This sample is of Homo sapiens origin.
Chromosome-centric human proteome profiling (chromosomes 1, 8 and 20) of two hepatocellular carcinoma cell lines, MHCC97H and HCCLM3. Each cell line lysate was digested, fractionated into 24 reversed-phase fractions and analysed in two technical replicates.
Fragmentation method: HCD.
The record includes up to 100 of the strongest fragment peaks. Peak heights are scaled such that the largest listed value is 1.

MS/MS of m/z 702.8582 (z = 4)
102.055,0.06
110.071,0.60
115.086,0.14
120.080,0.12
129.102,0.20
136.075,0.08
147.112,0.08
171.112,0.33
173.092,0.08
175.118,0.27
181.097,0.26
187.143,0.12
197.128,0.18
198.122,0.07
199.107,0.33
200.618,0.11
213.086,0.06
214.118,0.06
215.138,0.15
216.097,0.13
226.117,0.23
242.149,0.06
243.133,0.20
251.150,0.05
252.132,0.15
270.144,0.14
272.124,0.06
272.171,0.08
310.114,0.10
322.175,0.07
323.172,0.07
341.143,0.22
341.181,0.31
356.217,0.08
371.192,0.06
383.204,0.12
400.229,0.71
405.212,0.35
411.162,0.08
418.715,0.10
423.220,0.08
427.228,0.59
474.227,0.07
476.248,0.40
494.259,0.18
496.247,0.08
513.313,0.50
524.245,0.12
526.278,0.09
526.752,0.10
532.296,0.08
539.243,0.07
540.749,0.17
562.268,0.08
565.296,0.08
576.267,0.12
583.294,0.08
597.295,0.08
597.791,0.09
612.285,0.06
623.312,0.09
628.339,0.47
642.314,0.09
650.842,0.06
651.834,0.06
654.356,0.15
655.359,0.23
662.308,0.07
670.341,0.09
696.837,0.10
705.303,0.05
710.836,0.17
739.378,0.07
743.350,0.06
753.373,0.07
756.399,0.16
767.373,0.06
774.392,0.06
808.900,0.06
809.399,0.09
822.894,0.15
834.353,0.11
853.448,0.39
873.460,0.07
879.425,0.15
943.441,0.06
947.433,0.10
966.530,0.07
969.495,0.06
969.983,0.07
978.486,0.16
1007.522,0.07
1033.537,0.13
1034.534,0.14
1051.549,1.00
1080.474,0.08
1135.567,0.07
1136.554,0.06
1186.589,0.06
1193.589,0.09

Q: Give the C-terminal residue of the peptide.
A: Arginine (R)

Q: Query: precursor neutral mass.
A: With 1.00728 as the proton mass, (m/z − 1.00728) × 4 = 2807.404 Da.

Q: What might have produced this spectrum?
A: [Gln->pyro-Glu]-QLPTAAPDKTEVTGDHIPTPQDLPQR (99%)

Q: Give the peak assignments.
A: imm E = 102.06; imm H = 110.07; internal-PT-CO = 171.11; internal-TA = 173.09; y1 = 175.12; internal-PT-H2O = 181.10; a2 = 197.13; internal-PQ-CO = 198.12; internal-PT = 199.11; y3^2 = 200.62; internal-PD = 213.09; internal-PQ = 226.12; internal-HI = 251.15; internal-PTA-H2O = 252.13; internal-PTA = 270.14; internal-GDH = 310.11; b3 = 322.18; internal-PQD = 341.14; internal-PDK = 341.18; y3-NH3 = 383.20; y3 = 400.23; b4-H2O = 405.21; internal-TGDH = 411.16; y7-NH3^2 = 418.72; b4 = 423.22; y7^2 = 427.23; b5-H2O = 476.25; b5 = 494.26; y4 = 513.31; y9^2 = 526.28; internal-PTPQD = 539.24; b6 = 565.30; y5 = 628.34; internal-PDKTEV = 670.34; y6-NH3 = 739.38; y6 = 756.40; b16^2 = 822.89; y7 = 853.45; b19^2 = 978.49; y18-H2O^2 = 1007.52; y9-H2O = 1033.54; y9-H2O isotope = 1034.53; y9 = 1051.55; b11 = 1135.57; y22^2 = 1193.59

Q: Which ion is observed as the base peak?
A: The peak at m/z 1051.549 is y9: the last 9 residues (PTPQDLPQR), charge 1+.

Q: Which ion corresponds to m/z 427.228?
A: That's y7^2 at m/z 427.228, in other words the last 7 residues (PQDLPQR), charge 2+.